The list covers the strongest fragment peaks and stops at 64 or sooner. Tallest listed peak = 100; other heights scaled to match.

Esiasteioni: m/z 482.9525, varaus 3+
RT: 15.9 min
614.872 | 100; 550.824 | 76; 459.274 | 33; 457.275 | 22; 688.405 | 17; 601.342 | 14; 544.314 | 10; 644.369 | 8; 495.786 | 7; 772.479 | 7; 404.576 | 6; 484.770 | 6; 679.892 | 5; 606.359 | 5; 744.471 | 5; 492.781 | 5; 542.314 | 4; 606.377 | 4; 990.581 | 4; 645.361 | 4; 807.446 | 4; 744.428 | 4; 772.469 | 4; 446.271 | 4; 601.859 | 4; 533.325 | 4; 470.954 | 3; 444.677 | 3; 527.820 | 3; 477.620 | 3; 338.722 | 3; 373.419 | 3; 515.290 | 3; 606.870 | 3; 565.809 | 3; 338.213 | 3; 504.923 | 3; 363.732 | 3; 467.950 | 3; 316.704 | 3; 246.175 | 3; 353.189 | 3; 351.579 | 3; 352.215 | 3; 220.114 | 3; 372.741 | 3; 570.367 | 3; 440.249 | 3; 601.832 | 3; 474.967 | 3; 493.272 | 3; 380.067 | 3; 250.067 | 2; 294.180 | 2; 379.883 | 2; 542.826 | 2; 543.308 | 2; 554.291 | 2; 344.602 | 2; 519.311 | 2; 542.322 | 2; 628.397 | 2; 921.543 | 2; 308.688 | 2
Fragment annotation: 457.275 y(4), 570.367 y(5), 744.428 y(7), 550.824 y(10)++, 614.872 y(11)++, 688.405 y(12)++, 459.274 y(12)+++, 352.215 b(6)++, 990.581 b(9), 495.786 b(9)++, 544.314 b(10)++, 601.342 b(11)++, 440.249 y(4)-NH3, 542.314 y(10)-NH3++, 606.359 y(11)-NH3++, 679.892 y(12)-NH3++
Top hit: AFKSRISSLPNVK
Confidence in the match: 99%
Competing matches: none found
Calculated monoisotopic mass: 1445.8354 Da | Precursor mass error: +0.2 ppm | Matched intensity: 66% | Bond coverage: 8 of 12 | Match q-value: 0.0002 | Precursor neutral mass: 1445.836 Da | Order taken from the database: S4-I6, V12-K13

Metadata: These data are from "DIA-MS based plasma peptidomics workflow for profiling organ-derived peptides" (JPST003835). Sample source (organism): Mus musculus. No protease was used to prepare these peptides. Spectra from timsTOF HT.